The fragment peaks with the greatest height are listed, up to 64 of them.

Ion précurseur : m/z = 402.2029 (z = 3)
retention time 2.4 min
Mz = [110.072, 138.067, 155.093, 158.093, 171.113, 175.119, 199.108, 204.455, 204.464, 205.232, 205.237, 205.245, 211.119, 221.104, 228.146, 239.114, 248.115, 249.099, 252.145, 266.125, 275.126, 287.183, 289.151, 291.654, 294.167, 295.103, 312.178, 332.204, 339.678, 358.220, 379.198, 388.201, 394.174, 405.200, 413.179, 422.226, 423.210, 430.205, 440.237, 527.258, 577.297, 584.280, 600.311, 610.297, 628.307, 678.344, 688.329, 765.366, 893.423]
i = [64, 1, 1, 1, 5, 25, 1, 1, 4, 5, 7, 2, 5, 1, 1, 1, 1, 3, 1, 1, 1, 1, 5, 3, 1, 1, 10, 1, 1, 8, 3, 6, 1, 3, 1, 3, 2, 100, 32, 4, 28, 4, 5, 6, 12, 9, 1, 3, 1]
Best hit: ARSDPTHQHR [confident]
Modifications: none
Precursor error: +1.0 ppm
Matched intensity: 87%
From protein: Dual specificity tyrosine-phosphorylation-regulated kinase 1A (DYRK1A, Q13627)
Position in protein: 527-536
Species: Homo sapiens
Precursor neutral mass: 1203.587 Da
Residues whose order the peaks leave open: A1-R2
Peaks accounted for: 110.07 Imm-H | 158.09 b3++ | 171.11 internal PT-CO | 175.12 y1 | 199.11 internal PT | 211.12 b2-NH3 | 221.10 internal TH-H2O | 228.15 b2 | 239.11 internal TH | 266.13 internal HQ | 287.18 a3 | 289.15 y4++ | 294.17 y2-H2O | 312.18 y2 | 339.68 y5++ | 379.20 y6-H2O++ | 388.20 y6++ | 413.18 b4-NH3 | 422.23 y3-H2O | 423.21 y3-NH3 | 430.21 b4 | 440.24 y3 | 527.26 b5 | 577.30 y4 | 600.31 a6 | 610.30 b6-H2O | 628.31 b6 | 678.34 y5 | 765.37 b7 | 893.42 b8

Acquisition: Organism(s): Homo sapiens. The peptides come from proteins digested with trypsin. The data were collected using HCD fragmentation.